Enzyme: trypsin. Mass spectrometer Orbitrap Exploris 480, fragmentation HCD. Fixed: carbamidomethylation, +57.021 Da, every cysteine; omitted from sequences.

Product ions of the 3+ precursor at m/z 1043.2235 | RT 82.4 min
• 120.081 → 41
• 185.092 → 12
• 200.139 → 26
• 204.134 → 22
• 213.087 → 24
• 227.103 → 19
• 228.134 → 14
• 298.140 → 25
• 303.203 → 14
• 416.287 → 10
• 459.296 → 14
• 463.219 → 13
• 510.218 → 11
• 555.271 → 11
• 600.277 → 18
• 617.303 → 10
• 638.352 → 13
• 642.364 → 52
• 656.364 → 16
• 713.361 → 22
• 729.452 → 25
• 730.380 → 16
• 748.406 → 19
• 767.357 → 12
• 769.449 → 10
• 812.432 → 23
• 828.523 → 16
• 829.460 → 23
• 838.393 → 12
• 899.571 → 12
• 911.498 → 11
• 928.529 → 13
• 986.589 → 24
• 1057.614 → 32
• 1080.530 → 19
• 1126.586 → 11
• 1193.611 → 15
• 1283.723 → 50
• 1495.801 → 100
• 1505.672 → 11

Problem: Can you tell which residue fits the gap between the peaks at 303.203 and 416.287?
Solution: The step is 113.084; leucine or isoleucine (L/I) has residue mass 113.084 and matches it.

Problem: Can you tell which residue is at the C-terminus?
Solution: K (lysine).

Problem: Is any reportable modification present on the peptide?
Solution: None to report.

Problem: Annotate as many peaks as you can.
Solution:
204.134 → y2 +GK
303.203 → y3 +V
416.287 → y4 +I
729.452 → y7 +ALE
828.523 → y8 +V
986.589 → y10 +SA
1283.723 → y13 +PEA
642.364 → y13²⁺
1495.801 → y15 +PD
748.406 → y15²⁺
228.134 → b2 +NI
617.303 → b6
829.460 → b8 +IV
928.529 → b9 +V
600.277 → b6-NH3
713.361 → b7-NH3
812.432 → b8-NH3
911.498 → b9-NH3
1126.586 → b11-H2O
200.139 → a2
185.092 → int PD-CO
213.087 → int PD
227.103 → int PE
298.140 → int PEA
463.219 → int VESF
510.218 → int PDPEA
120.081 → imm. F

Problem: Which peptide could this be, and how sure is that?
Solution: NIGNFAIVVESFLDIPDPEASAVALEIVGK - very high

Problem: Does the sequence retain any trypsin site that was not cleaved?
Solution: The peptide contains none.

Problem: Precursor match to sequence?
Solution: Theory gives m/z 1043.2236; the error is then -0.1 ppm.

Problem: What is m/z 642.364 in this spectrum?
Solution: The peak at m/z 642.364 is y13²⁺: the last 13 residues (PEASAVALEIVGK), charge 2+.

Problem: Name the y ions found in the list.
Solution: y2, y3, y4, y7, y8, y10, y13 and y15.